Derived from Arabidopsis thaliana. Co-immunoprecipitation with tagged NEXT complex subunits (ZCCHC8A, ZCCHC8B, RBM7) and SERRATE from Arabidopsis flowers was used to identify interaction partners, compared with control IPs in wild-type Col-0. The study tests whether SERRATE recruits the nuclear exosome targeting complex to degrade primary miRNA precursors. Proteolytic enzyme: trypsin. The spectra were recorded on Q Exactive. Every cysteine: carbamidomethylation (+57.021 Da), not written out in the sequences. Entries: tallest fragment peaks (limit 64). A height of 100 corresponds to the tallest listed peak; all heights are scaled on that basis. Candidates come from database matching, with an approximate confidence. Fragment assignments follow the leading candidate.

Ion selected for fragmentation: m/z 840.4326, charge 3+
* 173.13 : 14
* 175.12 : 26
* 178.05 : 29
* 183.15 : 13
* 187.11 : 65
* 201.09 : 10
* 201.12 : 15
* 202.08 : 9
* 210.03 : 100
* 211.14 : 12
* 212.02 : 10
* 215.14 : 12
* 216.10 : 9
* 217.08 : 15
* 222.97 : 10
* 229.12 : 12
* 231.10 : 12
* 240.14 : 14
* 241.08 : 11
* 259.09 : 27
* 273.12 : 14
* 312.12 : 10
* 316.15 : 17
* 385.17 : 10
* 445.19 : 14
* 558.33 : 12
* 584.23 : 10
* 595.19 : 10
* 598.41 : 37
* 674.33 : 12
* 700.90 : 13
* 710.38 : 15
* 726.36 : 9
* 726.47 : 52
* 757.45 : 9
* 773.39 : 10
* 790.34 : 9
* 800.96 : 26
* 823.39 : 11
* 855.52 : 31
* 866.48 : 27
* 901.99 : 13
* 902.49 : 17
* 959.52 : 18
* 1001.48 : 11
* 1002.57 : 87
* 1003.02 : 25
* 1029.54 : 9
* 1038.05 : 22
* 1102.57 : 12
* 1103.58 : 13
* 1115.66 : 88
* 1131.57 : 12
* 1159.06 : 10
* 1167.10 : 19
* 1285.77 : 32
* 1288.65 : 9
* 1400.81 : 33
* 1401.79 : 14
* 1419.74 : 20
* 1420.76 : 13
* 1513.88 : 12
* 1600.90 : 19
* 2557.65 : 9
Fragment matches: 175.12: y1, 598.41: y5, 726.47: y7, 855.52: y8, 1002.57: y9, 1115.66: y10, 558.33: y10^2, 1285.77: y12, 1400.81: y13, 700.90: y13^2, 1513.88: y14, 757.45: y14^2, 1600.90: y15, 800.96: y15^2, 866.48: y16^2, 901.99: y17^2, 1038.05: y20^2, 1102.57: y21^2, 1167.10: y22^2, 187.11: b2, 316.15: b3, 445.19: b4, 1029.54: y20-17^2, 173.13: internal SL-28, 201.09: internal EA, 201.12: internal SL, 202.08: internal SN, 229.12: internal VE, 231.10: internal EE-28, 241.08: internal EE-18, 259.09: internal EE, 273.12: internal ASN, 902.49: y17^2+i
Candidate sequences:
1. SVEEASNAMSLDGIIFEGAPVKVR (0.99)
Elemental formula: C109H179N29O37S; Monoisotopic mass: 2518.2737 Da; Share of listed intensity explained: 63%; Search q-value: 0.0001; Neutral mass: 2518.276 Da; Order taken from the database: S1-V2, A5-N7, G13-I14, G18-A19, P20-V23